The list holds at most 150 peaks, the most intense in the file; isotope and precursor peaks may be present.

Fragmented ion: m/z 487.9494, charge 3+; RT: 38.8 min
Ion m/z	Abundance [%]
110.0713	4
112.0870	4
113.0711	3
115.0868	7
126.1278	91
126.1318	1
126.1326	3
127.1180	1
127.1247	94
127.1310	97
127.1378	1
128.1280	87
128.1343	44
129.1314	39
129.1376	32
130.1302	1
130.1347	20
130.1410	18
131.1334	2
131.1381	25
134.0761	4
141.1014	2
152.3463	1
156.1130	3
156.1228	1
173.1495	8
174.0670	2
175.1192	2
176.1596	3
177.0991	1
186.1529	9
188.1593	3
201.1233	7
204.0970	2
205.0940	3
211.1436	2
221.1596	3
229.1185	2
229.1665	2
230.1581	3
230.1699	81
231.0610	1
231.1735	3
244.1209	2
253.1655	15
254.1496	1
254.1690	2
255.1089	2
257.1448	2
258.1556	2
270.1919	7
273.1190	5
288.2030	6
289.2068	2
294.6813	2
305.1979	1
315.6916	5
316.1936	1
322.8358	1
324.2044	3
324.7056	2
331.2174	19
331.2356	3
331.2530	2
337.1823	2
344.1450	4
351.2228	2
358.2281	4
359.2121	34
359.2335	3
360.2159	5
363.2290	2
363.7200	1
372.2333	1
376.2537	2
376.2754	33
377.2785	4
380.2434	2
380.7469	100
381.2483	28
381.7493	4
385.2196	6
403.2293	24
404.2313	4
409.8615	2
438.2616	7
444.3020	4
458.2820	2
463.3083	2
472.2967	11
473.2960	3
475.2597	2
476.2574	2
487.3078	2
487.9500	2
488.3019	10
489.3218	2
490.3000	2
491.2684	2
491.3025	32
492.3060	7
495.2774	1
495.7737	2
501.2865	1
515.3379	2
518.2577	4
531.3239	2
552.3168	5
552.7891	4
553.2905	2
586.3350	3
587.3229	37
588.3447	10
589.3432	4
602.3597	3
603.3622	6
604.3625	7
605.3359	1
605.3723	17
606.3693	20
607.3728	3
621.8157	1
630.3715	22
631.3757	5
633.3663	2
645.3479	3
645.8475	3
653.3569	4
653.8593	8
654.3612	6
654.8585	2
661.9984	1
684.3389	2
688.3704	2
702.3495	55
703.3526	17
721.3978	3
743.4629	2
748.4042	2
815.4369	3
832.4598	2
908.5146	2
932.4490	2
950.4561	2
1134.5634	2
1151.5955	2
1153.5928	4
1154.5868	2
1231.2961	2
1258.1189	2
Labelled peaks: 380.7469 y4++; 127.1310 reporter; 127.1247 reporter; 126.1278 reporter; 128.1280 reporter; 230.1699 whole tag; 702.3495 b4; 128.1343 reporter; 129.1314 reporter; 587.3229 b3; 359.2121 b1; 376.2754 y1; 129.1376 reporter; 491.3025 y2; 381.2483 y4++ M+1; 131.1381 reporter; 630.3715 y3-NH3; 130.1347 reporter; 331.2174 a1; 130.1410 reporter; 703.3526 b4 M+1; 472.2967 b2; 270.1919 int LR; 492.3060 y2 M+1; 201.1233 int LD-CO; 438.2616 y5++; 385.2196 int DLR; 315.6916 y3-NH3++; 631.3757 y3-NH3 M+1; 360.2159 b1 M+1; 552.3168 y7++; 112.0870 R-NH3 immonium; 444.3020 a2; 344.1450 int LDD; 377.2785 y1 M+1; 381.7493 y4++ M+2; 473.2960 b2 M+1; 324.2044 y3++; 815.4369 b5; 126.1326 reporter; 231.1735 whole tag M+1; 487.9500 precursor+++; 229.1185 int LD; 495.7737 y6++; 131.1334 reporter; 743.4629 y4-NH3; 684.3389 b4-H2O; 324.7056 y3++ M+1; 127.1378 reporter; 316.1936 y3-NH3++ M+1; 372.2333 y4-NH3++; 126.1318 reporter; 231.0610 int DD; 130.1302 reporter
ID: [+229.1629]-ELDDLRDK[+229.1629]
Posterior probability: 0.99
PTMs: a TMT 6/10/11-plex tag on the N-terminus and a TMT 6/10/11-plex tag on K8; Calculated monoisotopic mass: 1460.8241 Da; Mass error: +1.6 ppm; Matched intensity: 77%; Bonds covered: 7 of 7; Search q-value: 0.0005

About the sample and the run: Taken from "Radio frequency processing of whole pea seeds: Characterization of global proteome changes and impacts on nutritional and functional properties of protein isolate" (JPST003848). The sample originates from Lathyrus oleraceus subsp. oleraceus. The peptides result from digestion with trypsin. Instrument: Q Exactive, HCD.